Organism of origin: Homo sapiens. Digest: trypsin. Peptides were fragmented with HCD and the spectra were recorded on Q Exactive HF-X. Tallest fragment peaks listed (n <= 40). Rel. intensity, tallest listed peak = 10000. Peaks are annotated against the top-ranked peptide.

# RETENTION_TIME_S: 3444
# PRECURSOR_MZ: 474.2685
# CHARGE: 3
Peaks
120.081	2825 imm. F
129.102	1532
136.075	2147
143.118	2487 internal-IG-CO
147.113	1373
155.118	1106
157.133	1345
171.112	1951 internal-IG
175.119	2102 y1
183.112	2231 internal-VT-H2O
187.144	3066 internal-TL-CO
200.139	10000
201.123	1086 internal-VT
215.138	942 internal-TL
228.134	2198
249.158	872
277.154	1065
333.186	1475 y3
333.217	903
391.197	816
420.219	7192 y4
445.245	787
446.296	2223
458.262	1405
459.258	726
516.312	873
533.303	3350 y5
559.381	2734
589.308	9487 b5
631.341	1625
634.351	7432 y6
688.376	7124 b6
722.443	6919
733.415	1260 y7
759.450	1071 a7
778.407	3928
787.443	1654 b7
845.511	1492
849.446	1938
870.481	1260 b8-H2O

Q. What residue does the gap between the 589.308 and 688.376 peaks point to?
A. The step is 99.068; valine (V) has residue mass 99.068 and matches it.

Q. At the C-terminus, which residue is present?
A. R, arginine.

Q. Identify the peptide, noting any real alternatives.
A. RIGFDVVTLSGTR
Probability correct: 99%

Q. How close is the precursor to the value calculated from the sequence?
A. The calculated m/z comes out at 474.2684, for an error of +0.2 ppm.

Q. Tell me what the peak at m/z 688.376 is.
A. mz=688.376; ion=b6; description=the first 6 residues (RIGFDV), charge 1+

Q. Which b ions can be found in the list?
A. b5, b6 and b7.

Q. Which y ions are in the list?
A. y1, y3, y4, y5, y6 and y7.